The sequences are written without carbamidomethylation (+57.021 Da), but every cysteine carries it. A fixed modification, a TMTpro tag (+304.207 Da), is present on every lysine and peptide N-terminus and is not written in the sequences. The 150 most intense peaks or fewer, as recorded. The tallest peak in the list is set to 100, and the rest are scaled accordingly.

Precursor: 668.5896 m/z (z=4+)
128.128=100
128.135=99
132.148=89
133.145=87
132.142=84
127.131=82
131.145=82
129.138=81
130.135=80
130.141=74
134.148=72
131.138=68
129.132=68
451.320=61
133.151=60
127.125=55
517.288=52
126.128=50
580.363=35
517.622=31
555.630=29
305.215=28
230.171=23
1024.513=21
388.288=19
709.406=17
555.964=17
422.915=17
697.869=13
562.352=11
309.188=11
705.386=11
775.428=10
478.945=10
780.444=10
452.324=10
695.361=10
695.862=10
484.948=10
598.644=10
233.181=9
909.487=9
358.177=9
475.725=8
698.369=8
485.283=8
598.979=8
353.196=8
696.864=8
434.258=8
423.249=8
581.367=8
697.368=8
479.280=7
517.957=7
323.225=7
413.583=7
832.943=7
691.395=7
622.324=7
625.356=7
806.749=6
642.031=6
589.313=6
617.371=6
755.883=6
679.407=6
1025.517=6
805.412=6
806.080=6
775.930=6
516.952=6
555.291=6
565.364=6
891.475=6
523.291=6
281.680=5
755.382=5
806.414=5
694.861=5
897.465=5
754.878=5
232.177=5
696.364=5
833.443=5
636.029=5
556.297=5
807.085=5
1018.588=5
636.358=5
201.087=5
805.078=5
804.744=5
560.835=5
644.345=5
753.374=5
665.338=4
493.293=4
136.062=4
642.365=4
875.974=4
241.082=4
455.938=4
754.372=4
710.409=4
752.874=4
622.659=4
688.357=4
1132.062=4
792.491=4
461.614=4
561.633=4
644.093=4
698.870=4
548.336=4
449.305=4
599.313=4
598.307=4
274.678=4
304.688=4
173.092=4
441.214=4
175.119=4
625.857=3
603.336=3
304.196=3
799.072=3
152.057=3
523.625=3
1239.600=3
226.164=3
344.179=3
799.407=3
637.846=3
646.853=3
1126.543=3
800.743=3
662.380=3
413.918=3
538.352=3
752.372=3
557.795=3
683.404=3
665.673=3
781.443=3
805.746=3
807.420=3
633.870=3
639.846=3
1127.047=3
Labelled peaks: 451.320 = y(1); 226.164 = y(1)(2+); 580.363 = y(2); 709.406 = y(3); 780.444 = y(4); 909.487 = y(5); 1024.513 = y(6); 434.258 = b(1); 705.386 = b(3); 353.196 = b(3)(2+); 633.870 = b(5)(2+); 422.915 = b(5)(3+); 683.404 = b(6)(2+); 455.938 = b(6)(3+); 562.352 = y(2)-H2O; 281.680 = y(2)-H2O(2+); 691.395 = y(3)-H2O; 891.475 = y(5)-H2O; 688.357 = b(3)-NH3; 560.835 = b(4)-NH3(2+); 625.356 = b(5)-NH3(2+); 775.428 = b(8)-H3PO4(2+); 832.943 = b(9)-H3PO4(2+); 897.465 = b(10)-H3PO4(2+); 644.093 = p-H3PO4(4+); 305.215 = tag ion; 126.128 = tag reporter; 127.125 = tag reporter; 127.131 = tag reporter; 128.128 = tag reporter; 128.135 = tag reporter; 129.132 = tag reporter; 129.138 = tag reporter; 130.135 = tag reporter; 130.141 = tag reporter; 131.138 = tag reporter; 131.145 = tag reporter; 132.142 = tag reporter; 132.148 = tag reporter; 133.145 = tag reporter; 133.151 = tag reporter; 134.148 = tag reporter; 423.249 = b(5)(3+) 13C; 452.324 = y(1) 13C; 581.367 = y(2) 13C; 625.857 = b(5)-NH3(2+) 13C; 644.345 = p-H3PO4(4+) 13C; 710.409 = y(3) 13C; 775.930 = b(8)-H3PO4(2+) 13C; 781.443 = y(4) 13C; 833.443 = b(9)-H3PO4(2+) 13C; 1025.517 = y(6) 13C
Putative peptide: ERDKEVS[+79.9663]DDEAEEK
Estimated confidence: 99%
Elemental formula: C90[13C]21H183N22[15N]6O44P | Calculated monoisotopic mass: 2670.3207 Da | Bond coverage: 10 of 13 | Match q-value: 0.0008 | Order taken from the database: R2-D3, K4-E5, S7-D8

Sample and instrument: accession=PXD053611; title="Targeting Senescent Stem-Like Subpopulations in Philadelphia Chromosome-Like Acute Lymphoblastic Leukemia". Sample from Mus musculus. Sample details: run type: fraction series; material: leukemia cells from xenograft; health: CRLF2-rearranged Ph-like B-cell acute lymphoblastic leukemia; treatment: ruxolitinib in vivo; extract: TiO2 phosphopeptide enrichment; mixed channels: ruxolitinib 0, 3, 7, 28, 56 days in two xenograft models; fraction: 11. Protease for the digest: trypsin. Run on Q Exactive HF, fragmented with HCD.